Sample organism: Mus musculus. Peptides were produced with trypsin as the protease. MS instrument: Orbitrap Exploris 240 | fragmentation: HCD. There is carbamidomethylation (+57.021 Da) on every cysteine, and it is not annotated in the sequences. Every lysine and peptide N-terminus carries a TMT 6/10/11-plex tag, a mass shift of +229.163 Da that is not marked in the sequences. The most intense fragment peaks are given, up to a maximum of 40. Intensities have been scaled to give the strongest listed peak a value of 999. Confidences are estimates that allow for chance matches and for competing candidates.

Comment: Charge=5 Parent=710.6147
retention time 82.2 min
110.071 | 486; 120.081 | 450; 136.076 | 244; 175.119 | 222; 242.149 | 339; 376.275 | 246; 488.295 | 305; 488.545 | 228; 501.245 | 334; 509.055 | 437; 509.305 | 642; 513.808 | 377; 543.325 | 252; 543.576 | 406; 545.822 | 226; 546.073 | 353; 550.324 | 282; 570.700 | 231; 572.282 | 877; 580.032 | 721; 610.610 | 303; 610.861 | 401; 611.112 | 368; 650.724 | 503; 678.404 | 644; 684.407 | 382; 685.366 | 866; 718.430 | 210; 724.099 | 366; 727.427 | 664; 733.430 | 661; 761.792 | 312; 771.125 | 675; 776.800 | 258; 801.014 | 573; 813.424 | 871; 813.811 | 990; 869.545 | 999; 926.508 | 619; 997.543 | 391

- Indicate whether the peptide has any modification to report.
  No modifications to list.

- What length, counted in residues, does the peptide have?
  It contains 24 residues.

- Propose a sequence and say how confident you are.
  {"KLTKEEALHPDTFIQLALQLAYYR": "99%"}

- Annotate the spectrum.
  imm. H 110.071 | imm. F 120.081 | imm. Y 136.076 | y1 175.119 | internal-IQ 242.149 | y3 501.245 | y4 572.282 | b9^3+ 580.032 | b11^3+ 650.724 | b12^3+ 684.407 | y5 685.366 | b13^3+ 733.430 | b14^3+ 771.125 | b8^2+ 801.014 | y6 813.424 | b15^3+ 813.811 | b9^2+ 869.545 | y7 926.508 | y8 997.543

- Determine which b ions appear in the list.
  b8, b9, b11, b12, b13, b14 and b15.

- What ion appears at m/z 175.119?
  m/z 175.119, ion y1, the last residue (R), charge 1+.

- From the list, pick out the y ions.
  y1, y3, y4, y5, y6, y7 and y8.

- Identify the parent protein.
  Peroxisomal carnitine O-octanoyltransferase (Crot, Q9DC50), residues 407 to 430.